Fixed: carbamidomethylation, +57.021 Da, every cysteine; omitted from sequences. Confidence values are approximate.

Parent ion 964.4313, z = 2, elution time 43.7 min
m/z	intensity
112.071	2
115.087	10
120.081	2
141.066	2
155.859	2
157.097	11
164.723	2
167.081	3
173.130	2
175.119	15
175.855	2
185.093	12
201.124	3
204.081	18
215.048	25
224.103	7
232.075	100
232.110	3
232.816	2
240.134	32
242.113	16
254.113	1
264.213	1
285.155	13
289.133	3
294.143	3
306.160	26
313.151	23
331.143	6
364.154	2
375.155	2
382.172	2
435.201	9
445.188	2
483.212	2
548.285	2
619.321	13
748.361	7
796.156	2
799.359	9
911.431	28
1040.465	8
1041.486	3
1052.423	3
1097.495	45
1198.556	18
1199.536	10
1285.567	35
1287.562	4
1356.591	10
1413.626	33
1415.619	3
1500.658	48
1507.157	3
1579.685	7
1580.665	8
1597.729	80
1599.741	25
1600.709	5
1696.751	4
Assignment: ACVPSGASTGEYEALEMR
Assignment confidence: 0.99
Other possibilities: none found
PTMs: only the fixed ones; Elemental formula: C79H126N22O30S2; Calculated monoisotopic mass: 1926.8452 Da; Precursor error: +1.5 ppm; Cleavages seen: 16 of 17; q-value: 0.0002; Protein match: Enolase (eno, S5ZXQ7); Observed mass: 1926.848 Da
Assigned peaks: 157.097 is int. PS-CO, 167.081 is int. PS-H2O, 175.119 is y1, 185.093 is int. PS, 204.081 is a2, 224.103 is int. PSG-H2O, 232.075 is b2, 242.113 is int. PSG, 289.133 is y2-NH3, 306.160 is y2, 313.151 is int. PSGA, 331.143 is b3, 435.201 is y3, 548.285 is y4, 619.321 is y5, 748.361 is y6, 799.359 is y15++, 911.431 is y7, 1040.465 is y8, 1097.495 is y9, 1198.556 is y10, 1285.567 is y11, 1356.591 is y12, 1413.626 is y13, 1500.658 is y14, 1579.685 is y15-H2O, 1580.665 is y15-NH3, 1597.729 is y15

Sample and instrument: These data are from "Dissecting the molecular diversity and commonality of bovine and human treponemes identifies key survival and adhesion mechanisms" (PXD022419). Conditions of this sample: organism: Treponema pedis; material: cell pellet. Protein digestion was performed with trypsin. The mass spectrometer was Q Exactive.